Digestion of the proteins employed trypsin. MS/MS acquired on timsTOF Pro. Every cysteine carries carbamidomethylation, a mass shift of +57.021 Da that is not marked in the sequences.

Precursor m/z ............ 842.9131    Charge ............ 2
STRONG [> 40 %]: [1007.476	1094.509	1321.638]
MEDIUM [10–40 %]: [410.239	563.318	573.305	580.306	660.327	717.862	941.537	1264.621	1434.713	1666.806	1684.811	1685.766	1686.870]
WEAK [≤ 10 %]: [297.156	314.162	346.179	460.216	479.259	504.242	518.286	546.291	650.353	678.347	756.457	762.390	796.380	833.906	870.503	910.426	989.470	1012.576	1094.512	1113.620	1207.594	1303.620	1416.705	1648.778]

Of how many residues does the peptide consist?
The peptide is 15 residues long.

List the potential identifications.
YSIGGLSPNTDYEIR, confident

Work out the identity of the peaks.
580.306 → y4
796.380 → y6
910.426 → y7
1007.476 → y8
504.242 → y8^2
1094.512 → y9
1207.594 → y10
1264.621 → y11
1321.638 → y12
1434.713 → y13
717.862 → y13^2
678.347 → b7
989.470 → y8-18
1303.620 → y12-18
1416.705 → y13-18
346.179 → b3-18
460.216 → b5-18
573.305 → b6-18
660.327 → b7-18
650.353 → a7
833.906 → parent-18^2
1684.811 → parent

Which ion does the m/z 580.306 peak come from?
The m/z 580.306 peak is y4, meaning the last 4 residues (YEIR), charge 1+.